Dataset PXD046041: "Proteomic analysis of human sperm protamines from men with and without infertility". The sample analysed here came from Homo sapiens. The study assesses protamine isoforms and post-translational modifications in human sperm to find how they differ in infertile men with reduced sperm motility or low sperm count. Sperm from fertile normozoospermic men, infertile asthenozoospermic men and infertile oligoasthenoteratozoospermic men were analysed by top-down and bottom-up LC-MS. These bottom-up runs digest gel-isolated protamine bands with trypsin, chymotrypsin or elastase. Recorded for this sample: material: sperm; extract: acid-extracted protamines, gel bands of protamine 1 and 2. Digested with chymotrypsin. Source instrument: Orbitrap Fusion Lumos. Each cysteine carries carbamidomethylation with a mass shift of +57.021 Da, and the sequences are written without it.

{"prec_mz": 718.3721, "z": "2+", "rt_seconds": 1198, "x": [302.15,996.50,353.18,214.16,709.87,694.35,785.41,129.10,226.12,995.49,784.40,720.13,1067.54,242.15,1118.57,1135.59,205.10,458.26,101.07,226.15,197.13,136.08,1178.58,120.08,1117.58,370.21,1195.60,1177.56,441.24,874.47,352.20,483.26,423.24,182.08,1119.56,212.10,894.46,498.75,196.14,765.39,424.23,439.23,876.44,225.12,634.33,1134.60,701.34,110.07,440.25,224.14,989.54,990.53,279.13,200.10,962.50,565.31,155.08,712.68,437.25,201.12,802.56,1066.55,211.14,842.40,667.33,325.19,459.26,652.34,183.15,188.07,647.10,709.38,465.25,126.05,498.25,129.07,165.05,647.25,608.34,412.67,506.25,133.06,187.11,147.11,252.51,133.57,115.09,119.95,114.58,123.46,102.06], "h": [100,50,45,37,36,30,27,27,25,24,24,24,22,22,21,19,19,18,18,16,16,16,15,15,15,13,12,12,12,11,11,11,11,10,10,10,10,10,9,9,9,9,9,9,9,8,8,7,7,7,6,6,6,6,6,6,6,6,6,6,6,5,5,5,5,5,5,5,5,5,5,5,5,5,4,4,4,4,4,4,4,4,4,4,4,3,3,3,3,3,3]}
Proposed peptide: QIQAPNPKQEPW
Assignment confidence: firm, 99%
Other candidates: none found
Modifications: none | Formula: C65H98N18O19 | Calculated monoisotopic mass: 1434.7256 Da | Mass error: +2.8 ppm | Explained intensity: 45% | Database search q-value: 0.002 | Species: Homo sapiens | Observed mass: 1434.730 Da | Cleavage: one end was not made by the enzyme | Residues the ladder does not order: Q1-I2, P5-N6, P7-E10
Fragment assignments: 101.07 = a1 | 102.06 = immonium E | 205.10 = y1 | 214.16 = a2 | 224.14 = b2-18 | 225.12 = b2-17 | 242.15 = b2 | 302.15 = y2 | 352.20 = b3-18 | 353.18 = b3-17 | 370.21 = b3 | 423.24 = b4-18 | 437.25 = internal-PNPK | 441.24 = b4 | 483.26 = internal-PKQE | 498.25 = y8^2 | 565.31 = internal-PNPKQ | 634.33 = b6-18 | 652.34 = b6 | 694.35 = internal-PNPKQE | 709.87 = p-17^2 | 784.40 = y6 | 995.49 = y8 | 1066.55 = y9 | 1117.58 = b10-17 | 1134.60 = b10 | 1177.56 = y10-17